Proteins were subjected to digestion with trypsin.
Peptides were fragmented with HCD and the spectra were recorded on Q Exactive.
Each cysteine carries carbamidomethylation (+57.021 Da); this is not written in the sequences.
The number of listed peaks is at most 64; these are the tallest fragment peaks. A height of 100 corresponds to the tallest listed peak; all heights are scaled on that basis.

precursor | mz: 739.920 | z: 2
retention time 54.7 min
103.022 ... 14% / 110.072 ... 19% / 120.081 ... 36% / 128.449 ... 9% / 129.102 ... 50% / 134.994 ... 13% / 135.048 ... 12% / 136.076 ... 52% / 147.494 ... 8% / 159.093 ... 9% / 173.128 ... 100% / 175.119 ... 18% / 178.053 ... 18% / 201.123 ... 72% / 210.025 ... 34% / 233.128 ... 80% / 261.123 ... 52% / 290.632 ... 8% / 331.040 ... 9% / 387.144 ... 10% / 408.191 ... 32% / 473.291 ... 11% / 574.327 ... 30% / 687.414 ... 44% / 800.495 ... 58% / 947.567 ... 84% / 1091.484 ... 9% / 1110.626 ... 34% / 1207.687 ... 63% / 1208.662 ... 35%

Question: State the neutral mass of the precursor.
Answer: The expression (m/z − 1.00728) × 2 evaluates to 1477.825 Da.

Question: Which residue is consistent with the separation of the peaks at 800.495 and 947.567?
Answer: The peaks are 147.072 apart, matching phenylalanine (F) with residue mass 147.068.

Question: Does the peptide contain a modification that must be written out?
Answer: No modifications to list.

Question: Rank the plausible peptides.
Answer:
  SLAPYFLLTQAVR, 0.99

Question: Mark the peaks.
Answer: imm F (120.081), imm Y (136.076), a2 (173.128), y1 (175.119), b2 (201.123), int(PY-CO) (233.128), int(PY) (261.123), int(PYF) (408.191), y4 (473.291), y5 (574.327), y6 (687.414), y7 (800.495), y8 (947.567), y9 (1110.626), y10 (1207.687)

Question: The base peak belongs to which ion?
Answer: m/z 173.128: a2, the first 2 residues (SL), charge 1+, minus CO.

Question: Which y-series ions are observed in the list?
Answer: y1, y4, y5, y6, y7, y8, y9 and y10.

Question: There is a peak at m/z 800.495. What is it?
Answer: The peak at m/z 800.495 belongs to y7, i.e. the last 7 residues (LLTQAVR), charge 1+.

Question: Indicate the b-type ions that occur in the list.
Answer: b2.